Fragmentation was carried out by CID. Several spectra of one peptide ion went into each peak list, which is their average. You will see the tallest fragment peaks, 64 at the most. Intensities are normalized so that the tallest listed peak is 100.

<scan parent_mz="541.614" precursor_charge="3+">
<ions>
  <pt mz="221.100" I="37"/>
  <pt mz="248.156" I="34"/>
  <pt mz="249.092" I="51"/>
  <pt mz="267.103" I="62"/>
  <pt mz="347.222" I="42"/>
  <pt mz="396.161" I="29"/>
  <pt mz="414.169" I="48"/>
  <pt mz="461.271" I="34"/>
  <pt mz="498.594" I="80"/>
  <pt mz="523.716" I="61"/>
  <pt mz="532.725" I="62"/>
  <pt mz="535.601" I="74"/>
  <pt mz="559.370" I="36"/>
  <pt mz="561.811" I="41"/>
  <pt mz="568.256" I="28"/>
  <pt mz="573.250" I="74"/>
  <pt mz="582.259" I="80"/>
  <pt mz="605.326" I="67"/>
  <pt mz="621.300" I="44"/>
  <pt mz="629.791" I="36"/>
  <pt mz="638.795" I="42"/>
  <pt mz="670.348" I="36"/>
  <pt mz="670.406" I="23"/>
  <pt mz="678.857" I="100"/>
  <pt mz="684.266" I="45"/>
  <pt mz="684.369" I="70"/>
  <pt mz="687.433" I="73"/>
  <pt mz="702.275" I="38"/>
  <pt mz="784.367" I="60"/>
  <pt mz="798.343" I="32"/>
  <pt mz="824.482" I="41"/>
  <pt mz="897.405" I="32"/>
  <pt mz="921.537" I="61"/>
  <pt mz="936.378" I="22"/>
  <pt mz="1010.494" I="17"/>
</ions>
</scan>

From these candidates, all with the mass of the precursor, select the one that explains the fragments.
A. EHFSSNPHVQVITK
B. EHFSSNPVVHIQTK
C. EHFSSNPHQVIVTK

Which one? C, EHFSSNPHQVIVTK.

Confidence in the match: 0.99
Marked peaks:
248.156  y2
249.092  b2-H2O
267.103  b2
347.222  y3
396.161  b3-H2O
414.169  b3
461.271  y8^2+
498.594  y13^3+
523.716  b9-H2O^2+
532.725  b9^2+
535.601  precursor-H2O^3+
559.370  y5
561.811  y10^2+
573.250  b10-H2O^2+
582.259  b10^2+
605.326  y11^2+
629.791  b11-H2O^2+
638.795  b11^2+
670.348  y12-NH3^2+
670.406  y6-NH3
678.857  y12^2+
684.266  b6-H2O
687.433  y6
702.275  b6
824.482  y7
921.537  y8
936.378  b8